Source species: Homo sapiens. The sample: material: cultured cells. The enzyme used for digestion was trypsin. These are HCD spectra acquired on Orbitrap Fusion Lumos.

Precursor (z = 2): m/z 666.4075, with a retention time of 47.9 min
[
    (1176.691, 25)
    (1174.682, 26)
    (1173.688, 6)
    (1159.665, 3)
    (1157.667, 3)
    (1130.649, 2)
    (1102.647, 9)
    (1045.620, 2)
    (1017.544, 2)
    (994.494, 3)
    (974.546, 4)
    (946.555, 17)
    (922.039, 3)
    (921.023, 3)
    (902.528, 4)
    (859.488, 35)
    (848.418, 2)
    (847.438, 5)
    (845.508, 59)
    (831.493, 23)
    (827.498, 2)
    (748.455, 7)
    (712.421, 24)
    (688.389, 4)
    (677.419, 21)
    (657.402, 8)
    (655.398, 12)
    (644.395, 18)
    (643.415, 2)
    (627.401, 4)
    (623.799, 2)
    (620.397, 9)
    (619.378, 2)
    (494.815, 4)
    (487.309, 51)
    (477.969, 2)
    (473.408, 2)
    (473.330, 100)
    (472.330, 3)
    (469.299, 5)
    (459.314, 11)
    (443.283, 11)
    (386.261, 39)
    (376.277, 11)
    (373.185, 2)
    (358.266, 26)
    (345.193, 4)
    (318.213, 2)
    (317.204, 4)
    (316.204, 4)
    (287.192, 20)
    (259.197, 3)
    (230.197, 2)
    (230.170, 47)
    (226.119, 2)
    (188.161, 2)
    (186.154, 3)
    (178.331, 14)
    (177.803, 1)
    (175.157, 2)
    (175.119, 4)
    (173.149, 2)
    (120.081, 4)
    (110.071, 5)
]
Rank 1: (tmt)-GVTPAGFPK(tmt) [very high]
Mass error: -0.8 ppm
Bond coverage: 8 of 8
Organism: Homo sapiens
Measured neutral mass: 1330.800 Da
Stretches of unproven order: none
Labelled peaks:
120.081: immonium F
226.119: internal PAG
230.170: cleaved tag
259.197: a1
287.192: b1
358.266: a2
373.185: internal PAGF
376.277: y1
386.261: b2
459.314: a3
469.299: b3-H2O
473.330: y2
487.309: b3
620.397: y3
627.401: a5
655.398: b5
657.402: parent-H2O++
677.419: y4
712.421: b6
748.455: y5
831.493: a7
845.508: y6
859.488: b7
946.555: y7
1045.620: y8